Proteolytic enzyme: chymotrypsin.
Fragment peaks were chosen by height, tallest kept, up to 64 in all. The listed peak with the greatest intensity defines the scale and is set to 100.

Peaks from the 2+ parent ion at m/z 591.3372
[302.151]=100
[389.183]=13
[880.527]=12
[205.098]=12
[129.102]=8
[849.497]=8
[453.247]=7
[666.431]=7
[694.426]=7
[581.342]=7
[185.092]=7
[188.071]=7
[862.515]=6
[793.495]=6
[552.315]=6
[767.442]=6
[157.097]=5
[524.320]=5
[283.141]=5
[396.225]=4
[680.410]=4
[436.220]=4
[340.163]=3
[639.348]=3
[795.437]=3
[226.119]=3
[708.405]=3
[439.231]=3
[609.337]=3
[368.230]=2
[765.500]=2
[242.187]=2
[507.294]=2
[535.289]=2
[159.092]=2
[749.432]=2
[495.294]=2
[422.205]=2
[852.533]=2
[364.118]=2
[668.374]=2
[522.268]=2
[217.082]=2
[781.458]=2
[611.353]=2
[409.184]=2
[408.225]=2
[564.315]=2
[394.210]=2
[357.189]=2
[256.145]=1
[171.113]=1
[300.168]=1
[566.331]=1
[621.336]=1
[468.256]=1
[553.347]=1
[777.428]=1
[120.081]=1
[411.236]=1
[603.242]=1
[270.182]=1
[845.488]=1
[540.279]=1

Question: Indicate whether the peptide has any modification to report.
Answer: No reportable modification.

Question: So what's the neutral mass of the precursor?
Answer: Subtract 1.00728 from the m/z and multiply the result by 2: 1180.660 Da.

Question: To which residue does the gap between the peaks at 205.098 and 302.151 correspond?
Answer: For a gap of 97.053, the match is proline (P), with residue mass 97.053.

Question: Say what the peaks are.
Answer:
mz,ion
205.098,y1 +W
302.151,y2 +P
389.183,y3 +S
242.187,b2 +IK
524.320,b5 +GPQ
581.342,b6 +G
694.426,b7 +I
793.495,b8 +V
880.527,b9 +S
507.294,b5-NH3
564.315,b6-NH3
862.515,b9-H2O
553.347,a6
666.431,a7
765.500,a8
852.533,a9
157.097,int. SP-CO
171.113,int. GI
185.092,int. SP
226.119,int. PQ
270.182,int. GIV
283.141,int. GPQ
340.163,int. GPQG
396.225,int. PQGI
411.236,int. KGPQ
495.294,int. PQGIV
159.092,imm(W)

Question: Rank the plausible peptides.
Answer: IKGPQGIVSPW
Confidence in the match: secure

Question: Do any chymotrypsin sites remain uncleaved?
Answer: Zero missed sites.

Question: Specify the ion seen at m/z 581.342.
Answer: The peak at m/z 581.342 is b6: the first 6 residues (IKGPQG), charge 1+.